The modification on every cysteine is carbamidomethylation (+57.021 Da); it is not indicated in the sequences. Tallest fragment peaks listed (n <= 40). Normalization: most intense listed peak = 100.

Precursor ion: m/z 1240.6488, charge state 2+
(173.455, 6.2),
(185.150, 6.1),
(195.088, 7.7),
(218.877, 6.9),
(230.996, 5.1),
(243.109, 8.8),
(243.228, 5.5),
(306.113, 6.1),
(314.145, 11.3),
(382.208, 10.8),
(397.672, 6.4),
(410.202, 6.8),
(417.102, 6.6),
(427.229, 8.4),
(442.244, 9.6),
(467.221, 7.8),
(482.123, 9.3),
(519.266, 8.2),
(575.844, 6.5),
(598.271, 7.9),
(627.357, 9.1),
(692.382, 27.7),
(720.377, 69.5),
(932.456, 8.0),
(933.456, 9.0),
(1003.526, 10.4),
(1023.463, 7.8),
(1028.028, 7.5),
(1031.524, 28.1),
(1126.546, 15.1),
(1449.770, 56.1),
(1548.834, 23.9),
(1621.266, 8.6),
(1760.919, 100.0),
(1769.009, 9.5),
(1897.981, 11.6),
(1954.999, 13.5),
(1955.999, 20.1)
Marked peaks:
* 195.088 = int GH
* 243.109 = b3
* 314.145 = b4
* 410.202 = b5-NH3
* 427.229 = b5
* 692.382 = a8
* 720.377 = b8
* 932.456 = b10
* 933.456 = b10 13C
* 1003.526 = b21^2+
* 1031.524 = b11
* 1126.546 = y11
* 1449.770 = y14
* 1548.834 = y15
* 1760.919 = y17
* 1897.981 = y18
* 1954.999 = y19
* 1955.999 = y19 13C
Leading candidate: AGNALVGHPDVPLISFTGSTATAQR - high
Modifications: none
Molecular formula: C108H174N32O35
Calculated mass: 2479.2819 Da
Mass error: +0.4 ppm
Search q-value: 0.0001
Protein match: 2-aminomuconic semialdehyde dehydrogenase (ALDH8A1, A0A671W9X5)
Species: Sparus aurata
Neutral mass: 2479.283 Da
Residues the ladder does not order: A1-N3, P9-D10, P12-I14, S15-A21, T22-R25

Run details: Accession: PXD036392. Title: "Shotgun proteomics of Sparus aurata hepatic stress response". This sample is of Sparus aurata origin. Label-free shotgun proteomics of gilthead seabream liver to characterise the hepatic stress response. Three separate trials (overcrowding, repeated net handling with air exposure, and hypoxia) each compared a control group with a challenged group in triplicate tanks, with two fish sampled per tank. Sample details: material: liver; trial: overcrowding; time: 54 days. Protein digestion was performed with trypsin. Spectrometer: Q Exactive.